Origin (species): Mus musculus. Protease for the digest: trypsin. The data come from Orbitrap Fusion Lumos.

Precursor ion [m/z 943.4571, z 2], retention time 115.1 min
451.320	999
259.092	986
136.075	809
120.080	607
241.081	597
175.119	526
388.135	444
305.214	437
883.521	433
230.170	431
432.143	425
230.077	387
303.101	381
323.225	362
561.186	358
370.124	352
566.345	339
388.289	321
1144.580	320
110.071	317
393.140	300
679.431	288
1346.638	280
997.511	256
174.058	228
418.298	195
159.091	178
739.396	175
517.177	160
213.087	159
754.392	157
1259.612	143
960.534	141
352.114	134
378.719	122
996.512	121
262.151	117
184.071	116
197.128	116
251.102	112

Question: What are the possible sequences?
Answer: [+42.0106]-MEEEEEAIGFLDK[+304.2071]
Reliability: 99%
Alternative assignments: n/a

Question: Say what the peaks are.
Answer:
ion	m/z
y1+	451.32
immonium F	120.08
int EEE	388.14
tag ion	305.21
y5+	883.52
b3+	432.14
b2+	303.10
b4+	561.19
int EEE-H2O	370.12
y2+	566.35
y3+	679.43
b1+	174.06
int EEEE	517.18

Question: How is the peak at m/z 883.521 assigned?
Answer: That peak, m/z 883.521, is y5+: the last 5 residues (GFLDK), charge 1+.

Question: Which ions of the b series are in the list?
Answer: b1, b2, b3 and b4.

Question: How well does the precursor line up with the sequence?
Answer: Against the calculated m/z of 943.4567, the error is +0.5 ppm.